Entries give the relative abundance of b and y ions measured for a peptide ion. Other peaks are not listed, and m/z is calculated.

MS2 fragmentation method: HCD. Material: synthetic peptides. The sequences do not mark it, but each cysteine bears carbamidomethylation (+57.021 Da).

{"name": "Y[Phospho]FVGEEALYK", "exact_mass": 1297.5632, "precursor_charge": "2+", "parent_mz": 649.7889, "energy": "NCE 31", "msms": [[147.113,7,"y1"],[310.176,21,"y2"],[391.105,45,"b2"],[423.260,9,"y3"],[454.740,2,"y8²⁺"],[490.174,4,"b3"],[494.297,9,"y4"],[547.195,1,"b4"],[623.340,11,"y5"],[752.383,8,"y6"],[809.404,100,"y7"],[908.472,51,"y8"],[1055.541,4,"y9"]]}

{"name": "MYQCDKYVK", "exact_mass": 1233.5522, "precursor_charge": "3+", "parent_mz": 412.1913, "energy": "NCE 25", "msms": [[147.113,15,"y1"],[246.181,3,"y2"],[295.111,3,"b2"],[406.702,4,"y6²⁺"],[409.245,4,"y3"],[470.731,18,"y7²⁺"],[537.340,5,"y4"],[552.263,100,"y8²⁺"],[652.366,4,"y5"],[812.397,21,"y6"],[940.456,2,"y7"]]}

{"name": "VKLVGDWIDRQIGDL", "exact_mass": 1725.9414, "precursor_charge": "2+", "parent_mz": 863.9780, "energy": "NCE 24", "msms": [[132.102,2,"y1"],[228.171,32,"b2"],[247.129,2,"y2"],[304.150,2,"y3"],[341.255,22,"b3"],[417.234,6,"y4"],[440.323,18,"b4"],[497.345,5,"b5"],[545.293,3,"y5"],[612.372,20,"b6"],[655.864,17,"b11²⁺"],[693.854,1,"y12²⁺"],[701.394,22,"y6"],[712.406,74,"b12²⁺"],[740.917,20,"b13²⁺"],[750.396,7,"y13²⁺"],[798.431,100,"b14²⁺"],[814.444,20,"y14²⁺"],[816.421,15,"y7"],[911.535,8,"b8"],[929.505,10,"y8"],[1026.562,14,"b9"],[1115.584,26,"y9"],[1182.663,3,"b10"],[1230.611,10,"y10"],[1287.633,49,"y11"],[1310.722,5,"b11"],[1386.701,32,"y12"],[1499.785,34,"y13"]]}

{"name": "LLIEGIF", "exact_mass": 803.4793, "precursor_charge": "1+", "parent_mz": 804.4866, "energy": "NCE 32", "msms": [[166.086,11,"y1"],[227.175,100,"b2"],[279.170,7,"y2"],[336.192,3,"y3"],[340.259,24,"b3"],[465.234,5,"y4"],[469.302,9,"b4"],[526.324,49,"b5"],[578.318,2,"y5"],[639.408,4,"b6"]]}

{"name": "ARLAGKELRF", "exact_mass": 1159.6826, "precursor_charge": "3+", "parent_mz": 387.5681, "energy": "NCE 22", "msms": [[166.086,7,"y1"],[228.146,4,"b2"],[282.661,2,"y4²⁺"],[299.195,16,"b6²⁺"],[322.187,10,"y2"],[341.230,6,"b3"],[346.708,12,"y5²⁺"],[363.716,33,"b7²⁺"],[375.219,10,"y6²⁺"],[410.737,2,"y7²⁺"],[412.267,24,"b4"],[420.259,5,"b8²⁺"],[435.271,58,"y3"],[467.279,4,"y8²⁺"],[469.288,80,"b5"],[498.309,3,"b9²⁺"],[564.314,100,"y4"],[597.383,22,"b6"],[692.409,2,"y5"],[726.426,1,"b7"],[749.430,4,"y6"]]}

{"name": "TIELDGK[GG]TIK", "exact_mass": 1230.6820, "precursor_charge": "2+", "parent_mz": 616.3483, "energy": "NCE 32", "msms": [[147.113,10,"y1"],[215.139,52,"b2"],[260.197,4,"y2"],[344.182,18,"b3"],[361.245,7,"y3"],[603.382,4,"y4"],[629.314,5,"b6"],[660.404,31,"y5"],[775.431,40,"y6"],[871.452,6,"b7"],[888.515,41,"y7"],[972.500,3,"b8"],[1017.557,100,"y8"]]}

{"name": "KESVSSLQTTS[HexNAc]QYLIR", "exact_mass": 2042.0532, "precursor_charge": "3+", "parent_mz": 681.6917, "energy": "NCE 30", "msms": [[175.119,100,"y1"],[258.145,28,"b2"],[345.177,19,"b3"],[401.287,22,"y3"],[444.245,61,"b4"],[618.309,36,"b6"],[692.409,23,"y5"],[731.393,100,"b7"],[859.452,83,"b8"],[960.500,27,"b9"],[982.520,84,"y6"],[1061.547,81,"b10"]]}

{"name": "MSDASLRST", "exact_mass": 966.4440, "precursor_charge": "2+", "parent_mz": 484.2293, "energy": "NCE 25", "msms": [[104.052,59,"immonium M"],[120.066,3,"y1"],[207.098,4,"y2"],[219.080,44,"b2"],[334.107,24,"b3"],[363.199,10,"y3"],[375.193,1,"y7²⁺"],[381.184,2,"b7²⁺"],[405.144,10,"b4"],[418.709,4,"y8²⁺"],[424.700,3,"b8²⁺"],[476.283,19,"y4"],[492.176,3,"b5"],[563.315,53,"y5"],[634.352,39,"y6"],[749.379,91,"y7"],[761.361,5,"b7"],[836.411,100,"y8"],[848.393,2,"b8"]]}

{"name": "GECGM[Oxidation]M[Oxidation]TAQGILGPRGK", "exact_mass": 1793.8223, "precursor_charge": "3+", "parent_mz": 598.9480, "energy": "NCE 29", "msms": [[147.113,3,"y1"],[187.071,31,"b2"],[204.134,2,"y2"],[229.148,1,"y4²⁺"],[257.658,5,"y5²⁺"],[314.200,19,"y6²⁺"],[347.102,17,"b3"],[370.742,3,"y7²⁺"],[399.253,10,"y8²⁺"],[404.123,2,"b4"],[457.288,16,"y4"],[463.283,7,"y9²⁺"],[498.801,8,"y10²⁺"],[514.310,68,"y5"],[549.325,10,"y11²⁺"],[551.159,3,"b5"],[622.843,25,"y12²⁺"],[627.394,75,"y6"],[696.360,14,"y13²⁺"],[698.194,3,"b6"],[724.871,88,"y14²⁺"],[740.478,8,"y7"],[797.499,37,"y8"],[799.242,3,"b7"],[804.886,100,"y15²⁺"],[870.279,6,"b8"],[925.558,18,"y9"],[996.595,6,"y10"],[998.338,3,"b9"],[1055.359,11,"b10"],[1097.643,5,"y11"],[1168.443,3,"b11"]]}